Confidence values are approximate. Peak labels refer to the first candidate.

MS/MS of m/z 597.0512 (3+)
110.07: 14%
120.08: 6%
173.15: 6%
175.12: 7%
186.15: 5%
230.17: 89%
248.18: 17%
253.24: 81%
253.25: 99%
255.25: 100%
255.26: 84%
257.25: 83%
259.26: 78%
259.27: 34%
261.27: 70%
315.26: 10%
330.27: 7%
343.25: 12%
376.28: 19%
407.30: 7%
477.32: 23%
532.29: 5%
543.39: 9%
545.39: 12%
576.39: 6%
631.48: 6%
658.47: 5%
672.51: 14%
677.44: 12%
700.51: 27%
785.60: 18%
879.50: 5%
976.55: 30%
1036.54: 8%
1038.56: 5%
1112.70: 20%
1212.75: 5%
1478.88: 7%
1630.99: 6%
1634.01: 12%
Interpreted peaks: 376.28 y1, 477.32 y2, 576.39 y3, 677.44 y4, 879.50 y6, 976.55 y7, 343.25 b1, 700.51 b2, 407.30 b3 2+, 315.26 a1, 672.51 a2, 785.60 a3, 230.17 tag ion
Rank 1: [TMT6plex]-LK[TMT6plex]IPSDTVTK[TMT6plex] [firm, 99%]
Formula: C73[13C]12H148N15[15N]3O22
Precursor error: -0.6 ppm
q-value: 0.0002
Protein match: Lysophospholipid hydrolase (MGAL_10B082708, A0A8B6DMU1)
Position in protein: 296-305
Organism: Mytilus galloprovincialis
Observed mass: 1788.132 Da

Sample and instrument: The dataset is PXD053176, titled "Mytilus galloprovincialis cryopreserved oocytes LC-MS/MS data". The sample derives from Mytilus galloprovincialis. Sample conditions: material: oocytes; multiplexed conditions: seawater control, DMSO 1.5 M, ethylene glycol 1.5 M, each cryoprotectant with flash freezing or monitored slow freezing; fraction: 7. Protease: trypsin. What were the spectra measured on? LTQ Orbitrap Elite.